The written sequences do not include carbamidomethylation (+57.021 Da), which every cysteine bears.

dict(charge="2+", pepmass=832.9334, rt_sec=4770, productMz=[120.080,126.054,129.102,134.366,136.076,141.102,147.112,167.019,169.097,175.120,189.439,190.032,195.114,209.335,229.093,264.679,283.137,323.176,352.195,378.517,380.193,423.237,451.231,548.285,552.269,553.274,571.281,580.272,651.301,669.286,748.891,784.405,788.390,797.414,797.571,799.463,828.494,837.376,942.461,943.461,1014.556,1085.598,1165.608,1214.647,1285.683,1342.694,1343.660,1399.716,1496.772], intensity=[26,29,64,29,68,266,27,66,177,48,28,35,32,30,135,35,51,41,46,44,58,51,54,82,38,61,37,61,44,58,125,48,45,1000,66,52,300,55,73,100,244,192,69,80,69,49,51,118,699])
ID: APPGGAEAGEPTTLLQR - 0.99
Mods: none
Bonds covered: 10 of 16
Protein: DNA-binding protein RFX5 (RFX5, P48382)
Protein's organism: Homo sapiens
Measured neutral mass: 1663.852 Da
Peak labels: a2 (141.10), b2 (169.10), y1 (175.12), int. PP (195.11), b4 (323.18), b5 (380.19), a6 (423.24), b6 (451.23), b7 (580.27), b8 (651.30), y15^2 (748.89), y16^2 (797.41), y7 (828.49), b10 (837.38), y9 (1014.56), y10 (1085.60), y11 (1214.65), y12 (1285.68), y13 (1342.69), y14 (1399.72), y15 (1496.77)

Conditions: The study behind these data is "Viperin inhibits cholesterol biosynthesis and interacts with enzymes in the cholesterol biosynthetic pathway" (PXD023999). Taxon: Homo sapiens. Conditions of this sample: strain: HEK293T; material: cells; genotype: 3x-FLAG-viperin overexpression; treatment: anti-FLAG pull-down; extract: anti-FLAG immunoprecipitation. The sample was digested using trypsin. Instrument: Orbitrap Fusion; fragmentation: HCD.